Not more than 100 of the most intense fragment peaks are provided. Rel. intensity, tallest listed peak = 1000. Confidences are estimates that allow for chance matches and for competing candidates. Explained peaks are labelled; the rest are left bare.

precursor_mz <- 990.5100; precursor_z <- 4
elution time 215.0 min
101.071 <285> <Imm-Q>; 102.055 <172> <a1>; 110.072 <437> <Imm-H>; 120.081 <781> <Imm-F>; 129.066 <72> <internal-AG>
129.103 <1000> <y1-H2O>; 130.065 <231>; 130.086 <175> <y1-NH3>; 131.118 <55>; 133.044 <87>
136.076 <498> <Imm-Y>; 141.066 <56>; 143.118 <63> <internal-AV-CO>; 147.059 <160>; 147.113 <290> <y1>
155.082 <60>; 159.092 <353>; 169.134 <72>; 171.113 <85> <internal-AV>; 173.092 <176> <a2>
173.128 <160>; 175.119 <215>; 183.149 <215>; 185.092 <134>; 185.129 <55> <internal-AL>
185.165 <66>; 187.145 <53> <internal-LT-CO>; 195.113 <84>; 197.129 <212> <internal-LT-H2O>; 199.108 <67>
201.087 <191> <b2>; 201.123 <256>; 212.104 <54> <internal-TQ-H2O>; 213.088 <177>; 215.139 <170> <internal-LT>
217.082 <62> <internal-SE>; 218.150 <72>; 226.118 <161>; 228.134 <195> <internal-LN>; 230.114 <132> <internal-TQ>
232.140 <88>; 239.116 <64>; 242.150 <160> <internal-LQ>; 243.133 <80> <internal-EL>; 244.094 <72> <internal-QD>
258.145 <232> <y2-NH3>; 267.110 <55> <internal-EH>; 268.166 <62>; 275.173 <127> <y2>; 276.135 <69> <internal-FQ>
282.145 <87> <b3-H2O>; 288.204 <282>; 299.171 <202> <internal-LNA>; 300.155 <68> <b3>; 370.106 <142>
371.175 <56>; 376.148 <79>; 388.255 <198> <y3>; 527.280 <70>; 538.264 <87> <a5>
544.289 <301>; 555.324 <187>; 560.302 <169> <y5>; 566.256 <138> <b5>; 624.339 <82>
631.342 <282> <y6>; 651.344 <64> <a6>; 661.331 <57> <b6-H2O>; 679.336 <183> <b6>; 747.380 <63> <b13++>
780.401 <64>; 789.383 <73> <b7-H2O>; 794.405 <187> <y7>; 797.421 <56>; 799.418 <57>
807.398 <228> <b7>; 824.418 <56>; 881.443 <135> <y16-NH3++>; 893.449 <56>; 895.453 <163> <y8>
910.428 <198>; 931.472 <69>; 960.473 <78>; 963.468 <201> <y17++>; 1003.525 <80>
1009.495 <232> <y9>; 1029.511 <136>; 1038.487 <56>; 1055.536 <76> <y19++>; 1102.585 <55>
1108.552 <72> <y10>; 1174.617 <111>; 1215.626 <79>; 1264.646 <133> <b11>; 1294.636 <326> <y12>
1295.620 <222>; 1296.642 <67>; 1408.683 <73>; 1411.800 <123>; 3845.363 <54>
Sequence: EAVEHLQKSELTQQLNALFQDKLGEVNTYAGDLQK selected as M+1 (70%); else EAVEHLQKSELTQQLN[Deamidated]ALFQDKLGEVNTYAGDLQK (15%); else EAVEHLQKSELTQQ[Deamidated]LNALFQDKLGEVNTYAGDLQK (5%)
Organism: Homo sapiens

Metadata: Sample organism: Homo sapiens. The sample: material: peripheral blood mononuclear cells; treatment: inflammatory stimulation; extract: cytoplasmic protein fraction; method: Q Exactive, shotgun LC-MS/MS. Protease for the digest: trypsin. Acquired with HCD fragmentation.